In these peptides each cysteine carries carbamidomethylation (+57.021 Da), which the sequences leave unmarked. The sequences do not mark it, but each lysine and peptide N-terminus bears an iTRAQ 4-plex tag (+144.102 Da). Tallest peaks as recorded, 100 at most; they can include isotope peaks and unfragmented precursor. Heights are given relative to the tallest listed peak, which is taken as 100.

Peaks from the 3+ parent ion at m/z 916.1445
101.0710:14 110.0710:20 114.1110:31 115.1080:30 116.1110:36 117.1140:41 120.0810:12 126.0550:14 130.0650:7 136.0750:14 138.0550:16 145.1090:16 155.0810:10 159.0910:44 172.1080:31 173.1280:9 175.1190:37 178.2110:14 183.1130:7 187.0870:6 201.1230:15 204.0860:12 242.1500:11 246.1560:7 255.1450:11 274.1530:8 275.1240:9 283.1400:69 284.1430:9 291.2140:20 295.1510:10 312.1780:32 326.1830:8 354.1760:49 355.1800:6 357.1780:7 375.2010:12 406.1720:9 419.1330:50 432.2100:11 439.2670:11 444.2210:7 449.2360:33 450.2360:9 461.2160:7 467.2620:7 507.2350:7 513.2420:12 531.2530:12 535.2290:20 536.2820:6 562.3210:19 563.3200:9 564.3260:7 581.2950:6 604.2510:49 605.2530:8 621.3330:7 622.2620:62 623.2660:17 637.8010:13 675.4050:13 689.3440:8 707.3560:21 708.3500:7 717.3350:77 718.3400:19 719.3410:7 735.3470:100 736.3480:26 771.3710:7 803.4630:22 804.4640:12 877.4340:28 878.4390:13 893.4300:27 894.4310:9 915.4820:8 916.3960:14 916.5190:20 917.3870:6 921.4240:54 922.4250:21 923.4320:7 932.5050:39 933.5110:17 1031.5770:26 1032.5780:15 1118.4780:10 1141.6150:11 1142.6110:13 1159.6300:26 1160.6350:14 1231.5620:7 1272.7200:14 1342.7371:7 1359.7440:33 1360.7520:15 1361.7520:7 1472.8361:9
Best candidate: ETCSLWPGQALSLQVEQLLHHR, 99%
Elemental formula: C118[13C]3H192N35[15N]O35S; Bond coverage: 18 of 21; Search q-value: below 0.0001; Species: Mus musculus; Order not shown by the fragments: P7-A10
Fragment matches: [(735.3470, "b5"), (717.3350, "b5-H2O"), (283.1400, "internal-PGQ"), (622.2620, "b4"), (921.4240, "b6"), (354.1760, "internal-PGQA"), (604.2510, "b4-H2O"), (159.0910, "Imm-W"), (117.1140, "tag reporter"), (932.5050, "y7"), (175.1190, "y1"), (116.1110, "tag reporter"), (1359.7440, "y11"), (449.2360, "y3"), (312.1780, "y2"), (114.1110, "tag reporter"), (115.1080, "tag reporter"), (893.4300, "a6"), (736.3480, "b5 isotope"), (1159.6300, "y9"), (1031.5770, "y8"), (803.4630, "y6"), (707.3560, "a5"), (922.4250, "b6 isotope"), (535.2290, "b3"), (110.0710, "Imm-H"), (718.3400, "b5-H2O isotope"), (562.3210, "y4"), (623.2660, "b4 isotope"), (933.5110, "y7 isotope"), (145.1090, "whole tag"), (1032.5780, "y8 isotope"), (1360.7520, "y11 isotope"), (201.1230, "internal-SL"), (1160.6350, "y9 isotope"), (1272.7200, "y10"), (101.0710, "Imm-Q"), (675.4050, "y5"), (1142.6110, "y9-NH3"), (804.4640, "y6 isotope"), (375.2010, "b2"), (1141.6150, "y9-H2O"), (242.1500, "internal-LQ"), (432.2100, "y3-NH3"), (295.1510, "y2-NH3"), (155.0810, "internal-PG"), (284.1430, "internal-PGQ isotope"), (275.1240, "internal-HH"), (1472.8361, "y12"), (173.1280, "internal-SL-CO"), (563.3200, "y4 isotope"), (894.4310, "a6 isotope"), (450.2360, "y3 isotope"), (605.2530, "b4-H2O isotope"), (274.1530, "b1"), (467.2620, "internal-PGQAL"), (246.1560, "a1"), (357.1780, "internal-QVE"), (1342.7371, "y11-NH3"), (923.4320, "b6 2nd isotope"), (1361.7520, "y11 2nd isotope"), (183.1130, "internal-SL-H2O"), (719.3410, "b5-H2O 2nd isotope"), (507.2350, "a3"), (355.1800, "internal-PGQA isotope")]

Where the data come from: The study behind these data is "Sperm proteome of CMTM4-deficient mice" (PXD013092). The sample comes from Mus musculus. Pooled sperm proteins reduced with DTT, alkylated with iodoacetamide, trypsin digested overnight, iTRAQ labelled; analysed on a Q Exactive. Sample details: material: sperm; itraq mix: Cmtm4 knockout and wild type. Protein digestion was performed with trypsin. Instrument | Q Exactive.